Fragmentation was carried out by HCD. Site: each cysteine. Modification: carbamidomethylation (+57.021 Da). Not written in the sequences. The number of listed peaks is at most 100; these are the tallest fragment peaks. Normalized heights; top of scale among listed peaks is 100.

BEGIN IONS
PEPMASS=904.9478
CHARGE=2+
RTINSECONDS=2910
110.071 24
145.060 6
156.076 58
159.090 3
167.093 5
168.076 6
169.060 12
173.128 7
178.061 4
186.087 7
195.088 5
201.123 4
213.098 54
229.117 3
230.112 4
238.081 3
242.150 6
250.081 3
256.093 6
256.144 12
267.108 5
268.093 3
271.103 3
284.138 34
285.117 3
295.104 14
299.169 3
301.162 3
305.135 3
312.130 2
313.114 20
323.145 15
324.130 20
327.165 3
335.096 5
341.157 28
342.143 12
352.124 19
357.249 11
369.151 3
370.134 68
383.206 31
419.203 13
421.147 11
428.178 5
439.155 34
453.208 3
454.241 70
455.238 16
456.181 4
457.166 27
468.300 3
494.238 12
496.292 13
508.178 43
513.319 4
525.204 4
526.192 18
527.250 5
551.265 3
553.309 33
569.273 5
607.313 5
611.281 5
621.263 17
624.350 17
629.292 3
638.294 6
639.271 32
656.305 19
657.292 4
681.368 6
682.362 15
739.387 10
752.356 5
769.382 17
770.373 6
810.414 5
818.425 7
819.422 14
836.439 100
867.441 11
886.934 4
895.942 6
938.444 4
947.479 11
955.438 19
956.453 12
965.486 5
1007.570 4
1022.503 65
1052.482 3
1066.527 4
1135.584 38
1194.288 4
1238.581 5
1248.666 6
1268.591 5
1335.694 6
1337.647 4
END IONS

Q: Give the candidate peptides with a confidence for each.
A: QGSGGSSILGEPWVLQGH 99%

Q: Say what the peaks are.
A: y7 at 836.439, y4 at 454.241, b5-17 at 370.134, y9 at 1022.503, y1 at 156.076, y2 at 213.098, y10 at 1135.584, internal PW at 284.138, y5 at 553.309, internal PWV at 383.206, y3 at 341.157, b6-17 at 457.166, imm(H) at 110.071, b4-17 at 313.114, y3-17 at 324.130, b11-18 at 955.438, b8-18 at 656.305, internal PWVLQ at 624.350, b9-18 at 769.382, y3-18 at 323.145, y7-17 at 819.422, internal PWVL at 496.292, b2-17 at 169.060, internal PW-28 at 256.144, y8-18 at 947.479, y6 at 739.387, b2 at 186.087, internal SI-28 at 173.128, internal PWVLQG at 681.368, y12 at 1335.694, y11 at 1248.666, prec-18(2+) at 895.942, b2-18 at 168.076, internal GS at 145.060, internal LQ at 242.150, b9-17 at 770.373, b3-17 at 256.093, y2-18 at 195.088, b13-18 at 1238.581, y8 at 965.486, b14-18 at 1337.647, b6-18 at 456.181, internal SI at 201.123, b5-18 at 369.151, internal LQG at 299.169, imm(W) at 159.090, b4-18 at 312.130

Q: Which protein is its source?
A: RUN and FYVE domain-containing protein 4 (RUFY4, Q6ZNE9), residues 363 to 380.